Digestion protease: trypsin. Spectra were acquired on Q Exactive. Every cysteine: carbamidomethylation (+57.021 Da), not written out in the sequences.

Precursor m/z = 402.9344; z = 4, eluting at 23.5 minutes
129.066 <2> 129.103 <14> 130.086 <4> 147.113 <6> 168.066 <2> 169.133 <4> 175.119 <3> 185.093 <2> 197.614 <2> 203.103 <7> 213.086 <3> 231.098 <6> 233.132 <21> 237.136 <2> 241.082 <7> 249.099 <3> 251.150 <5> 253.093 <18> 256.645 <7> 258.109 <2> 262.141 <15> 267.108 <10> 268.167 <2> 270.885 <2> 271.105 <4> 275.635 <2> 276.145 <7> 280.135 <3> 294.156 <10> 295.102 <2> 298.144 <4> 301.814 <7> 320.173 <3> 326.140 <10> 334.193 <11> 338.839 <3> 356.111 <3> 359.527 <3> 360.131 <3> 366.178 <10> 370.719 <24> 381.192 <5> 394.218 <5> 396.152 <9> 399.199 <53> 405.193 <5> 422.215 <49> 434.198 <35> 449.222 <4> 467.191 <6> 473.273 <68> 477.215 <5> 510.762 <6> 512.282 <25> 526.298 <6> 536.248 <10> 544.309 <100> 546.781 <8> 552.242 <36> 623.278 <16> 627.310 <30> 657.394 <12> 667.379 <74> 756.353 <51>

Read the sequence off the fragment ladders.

Given a precursor m/z of 402.9344 and a charge of 4+, the neutral mass equals 1607.708 Da.

y series (read from the C-terminus; start 19.018, water plus a proton):
y1 147.113: +128.095 = K
y2 262.141: +115.028 = D
y3 399.199: +137.058 = H
y4 512.282: +113.083 = L/I
y5 627.310: +115.028 = D
y6 756.353: +129.043 = E
From the final y ion to the whole peptide (MH+): 852.36 = a gap (residues unknown)

b series from the N-terminal end, starting value H+ (1.007):
b 294.156: +293.149 = a gap that could be H + R
b 552.242: +258.086 = tentatively E + E
b 623.278: +71.036 = A

Joining the ladders at b 623.278 and y 756.353: 230.09 = a gap that could be E + T, or M + V

Partial sequence: [gap 293.149][gap 258.086]A[gap 230.09]EDLHDK. Read L as L or I.

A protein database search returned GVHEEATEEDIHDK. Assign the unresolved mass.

GVH weighs 293.149, for the gap of 293.149.
EE weighs 258.085, for the gap of 258.086.
TE weighs 230.090, for the gap of 230.09.
Its calculated mass is 1607.706 Da, and the precursor gives 1607.708.

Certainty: firm
Assignments:
147.113,y1+
262.141,y2+
399.199,y3+
512.282,y4+
256.645,y4++
627.310,y5+
756.353,y6+
294.156,b3+
552.242,b5+
623.278,b6+
130.086,y1-NH3+
381.192,y3-H2O+
434.198,y7-H2O++
276.145,b3-H2O+
129.103,a2+
366.178,VHE internal
396.152,HEE internal
467.191,HEEA internal